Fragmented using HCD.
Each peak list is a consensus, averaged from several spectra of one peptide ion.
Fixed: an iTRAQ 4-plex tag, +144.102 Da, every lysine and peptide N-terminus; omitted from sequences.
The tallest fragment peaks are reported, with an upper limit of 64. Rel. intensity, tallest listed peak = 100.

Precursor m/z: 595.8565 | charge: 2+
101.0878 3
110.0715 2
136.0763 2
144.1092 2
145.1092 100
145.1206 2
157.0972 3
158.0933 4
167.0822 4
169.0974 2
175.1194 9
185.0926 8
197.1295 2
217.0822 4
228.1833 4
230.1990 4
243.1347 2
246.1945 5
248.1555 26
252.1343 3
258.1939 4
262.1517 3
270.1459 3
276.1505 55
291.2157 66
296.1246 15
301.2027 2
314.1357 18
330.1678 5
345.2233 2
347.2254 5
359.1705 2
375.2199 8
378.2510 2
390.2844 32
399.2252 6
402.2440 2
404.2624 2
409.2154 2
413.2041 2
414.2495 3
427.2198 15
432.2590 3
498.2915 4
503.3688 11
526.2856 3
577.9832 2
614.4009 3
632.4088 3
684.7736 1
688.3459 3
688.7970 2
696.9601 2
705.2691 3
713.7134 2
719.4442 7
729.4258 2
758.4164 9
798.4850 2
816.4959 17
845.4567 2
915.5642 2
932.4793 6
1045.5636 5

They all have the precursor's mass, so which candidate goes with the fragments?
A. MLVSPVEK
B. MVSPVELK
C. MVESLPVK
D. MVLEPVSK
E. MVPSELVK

Final answer: E, MVPSELVK. Matched ions (b and y): 3 for A, 6 for B, 6 for C, 6 for D and 10 for E.

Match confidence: 0.99
Ion assignments: y1 = 291.2157; y2 = 390.2844; y3 = 503.3688; y4 = 632.4088; y5 = 719.4442; y6 = 816.4959; y7 = 915.5642; b1 = 276.1505; b2 = 375.2199; b5 = 688.3459; y4-H2O = 614.4009; y6-H2O = 798.4850; a1 = 248.1555; a2 = 347.2254; internal-PS-CO = 157.0972; internal-PS-H2O = 167.0822; internal-PS = 185.0926; internal-VP = 197.1295; internal-SE = 217.0822; internal-EL = 243.1347; internal-PSE-H2O = 296.1246; internal-PSE = 314.1357; internal-SEL = 330.1678; internal-VPSE = 413.2041; internal-PSEL = 427.2198; internal-PSELV = 526.2856; whole tag = 145.1092